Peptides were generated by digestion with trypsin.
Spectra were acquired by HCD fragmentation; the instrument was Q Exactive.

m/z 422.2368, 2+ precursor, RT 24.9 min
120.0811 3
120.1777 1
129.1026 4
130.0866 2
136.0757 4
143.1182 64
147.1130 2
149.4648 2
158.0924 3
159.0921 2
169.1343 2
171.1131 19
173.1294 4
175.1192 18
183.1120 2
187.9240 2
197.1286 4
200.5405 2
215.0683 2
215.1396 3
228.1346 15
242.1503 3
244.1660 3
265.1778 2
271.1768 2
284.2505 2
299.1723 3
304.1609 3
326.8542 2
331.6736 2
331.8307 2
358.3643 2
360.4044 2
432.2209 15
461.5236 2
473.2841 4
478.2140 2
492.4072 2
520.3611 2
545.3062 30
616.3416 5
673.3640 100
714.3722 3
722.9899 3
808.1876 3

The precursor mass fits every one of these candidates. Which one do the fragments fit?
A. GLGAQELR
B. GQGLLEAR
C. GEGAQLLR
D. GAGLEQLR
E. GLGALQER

GLGALQER, choice E. How many b and y ions does each candidate match? 7 for A, 1 for B, 2 for C, 3 for D and 9 for E.

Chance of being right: 99%
Ion assignments: 143.1182 = a2 | 158.0924 = y1-NH3 | 171.1131 = b2 | 175.1192 = y1 | 228.1346 = b3 | 242.1503 = int(LQ) | 271.1768 = a4 | 299.1723 = b4 | 304.1609 = y2 | 432.2209 = y3 | 545.3062 = y4 | 616.3416 = y5 | 673.3640 = y6